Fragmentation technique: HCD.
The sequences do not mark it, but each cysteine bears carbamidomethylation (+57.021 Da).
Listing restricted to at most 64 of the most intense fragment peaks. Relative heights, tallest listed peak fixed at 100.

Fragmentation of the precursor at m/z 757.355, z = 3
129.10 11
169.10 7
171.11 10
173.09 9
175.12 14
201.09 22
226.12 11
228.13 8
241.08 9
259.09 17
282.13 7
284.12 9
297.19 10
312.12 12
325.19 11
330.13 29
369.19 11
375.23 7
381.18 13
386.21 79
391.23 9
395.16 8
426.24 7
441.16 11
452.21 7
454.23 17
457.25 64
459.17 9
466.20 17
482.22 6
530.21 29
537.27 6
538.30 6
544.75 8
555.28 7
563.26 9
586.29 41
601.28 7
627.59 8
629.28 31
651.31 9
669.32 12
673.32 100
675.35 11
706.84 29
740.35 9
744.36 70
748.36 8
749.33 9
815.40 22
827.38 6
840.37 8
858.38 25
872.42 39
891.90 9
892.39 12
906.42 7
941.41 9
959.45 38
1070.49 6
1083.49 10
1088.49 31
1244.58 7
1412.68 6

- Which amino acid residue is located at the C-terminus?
  It is arginine (R).

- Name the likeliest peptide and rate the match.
  1. AEEEAVQTPAGVESGAASEAPGGR	99%

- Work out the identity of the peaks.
  175.12 y(1)
386.21 y(4)
457.25 y(5)
586.29 y(6)
673.32 y(7)
744.36 y(8)
815.40 y(9)
872.42 y(10)
959.45 y(11)
1088.49 y(12)
544.75 y(12)²⁺
1244.58 y(14)
1412.68 y(16)
706.84 y(16)²⁺
201.09 b(2)
330.13 b(3)
530.21 b(5)
629.28 b(6)
858.38 b(8)
1083.49 b(11)
369.19 y(4)-NH3
748.36 y(17)-H2O²⁺
312.12 b(3)-H2O
441.16 b(4)-H2O
840.37 b(8)-H2O
173.09 a(2)
601.28 a(6)
169.10 internal-PA
171.11 internal-AV
226.12 internal-PAG
228.13 internal-VQ
241.08 internal-EE-H2O
259.09 internal-EE
325.19 internal-PAGV
426.24 internal-VQTP
454.23 internal-PAGVE

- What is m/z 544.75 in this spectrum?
  m/z 544.75 represents y(12)²⁺, namely the last 12 residues (ESGAASEAPGGR), charge 2+.

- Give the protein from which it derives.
  LBH domain-containing protein 1 (LBHD1, Q9BQE6), residues 207 to 230.

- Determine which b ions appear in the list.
  b2, b3, b5, b6, b8 and b11.

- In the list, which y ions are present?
  y1, y4, y5, y6, y7, y8, y9, y10, y11, y12, y14 and y16.